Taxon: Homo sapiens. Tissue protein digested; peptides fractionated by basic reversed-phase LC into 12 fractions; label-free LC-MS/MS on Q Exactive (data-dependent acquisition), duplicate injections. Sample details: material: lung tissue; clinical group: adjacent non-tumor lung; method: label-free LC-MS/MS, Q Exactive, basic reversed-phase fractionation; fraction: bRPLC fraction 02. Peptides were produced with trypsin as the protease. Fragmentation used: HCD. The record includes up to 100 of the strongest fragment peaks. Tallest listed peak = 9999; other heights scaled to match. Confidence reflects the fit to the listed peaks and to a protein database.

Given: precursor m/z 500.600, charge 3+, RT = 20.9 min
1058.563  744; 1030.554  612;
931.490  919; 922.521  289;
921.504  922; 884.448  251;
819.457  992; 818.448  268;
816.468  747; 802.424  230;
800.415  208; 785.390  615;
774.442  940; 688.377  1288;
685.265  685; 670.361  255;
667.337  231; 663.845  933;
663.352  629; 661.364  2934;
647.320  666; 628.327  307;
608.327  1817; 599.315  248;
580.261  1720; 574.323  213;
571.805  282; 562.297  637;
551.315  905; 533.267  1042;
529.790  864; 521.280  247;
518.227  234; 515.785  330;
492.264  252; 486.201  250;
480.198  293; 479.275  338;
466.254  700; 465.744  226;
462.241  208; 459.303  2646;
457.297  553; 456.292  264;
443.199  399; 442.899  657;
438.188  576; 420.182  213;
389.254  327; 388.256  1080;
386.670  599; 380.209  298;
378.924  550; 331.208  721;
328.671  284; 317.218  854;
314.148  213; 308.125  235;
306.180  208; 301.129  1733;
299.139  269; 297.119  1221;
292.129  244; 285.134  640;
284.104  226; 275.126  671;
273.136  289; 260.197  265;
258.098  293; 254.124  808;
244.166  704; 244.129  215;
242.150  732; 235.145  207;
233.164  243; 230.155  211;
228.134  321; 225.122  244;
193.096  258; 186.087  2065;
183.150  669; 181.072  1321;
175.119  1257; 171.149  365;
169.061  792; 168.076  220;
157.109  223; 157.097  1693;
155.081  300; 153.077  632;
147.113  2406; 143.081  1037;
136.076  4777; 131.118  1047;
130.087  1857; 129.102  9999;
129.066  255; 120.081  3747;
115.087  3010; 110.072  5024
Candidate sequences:
1) [+43.0058]-LQGQVDKHYAGLK (highly likely)
Bonds covered: 11 of 12
From protein: Spectrin beta chain, erythrocytic (SPTB, P11277)
Protein positions: 1664-1676
Neutral mass: 1498.778 Da
Order not shown by the fragments: G3-Q4
Annotation: imm. H at 110.072, int AG at 129.066, a1 at 129.102, y1-NH3 at 130.087, imm. Y at 136.076, y1 at 147.113, b1 at 157.097, int QG at 186.087, int QV at 228.134, int AGL at 242.150, int DK at 244.129, y2 at 260.197, int HY-CO at 273.136, int YAG at 292.129, int HY at 301.129, int QGQ at 314.148, y3 at 317.218, y4 at 388.256, y8 2+ at 466.254, y9 2+ at 515.785, y5 at 551.315, y11-H2O 2+ at 599.315, y11 2+ at 608.327, y12-H2O 2+ at 663.352, y12-NH3 2+ at 663.845, y6 at 688.377, y7 at 816.468, y8 at 931.490, y9 at 1030.554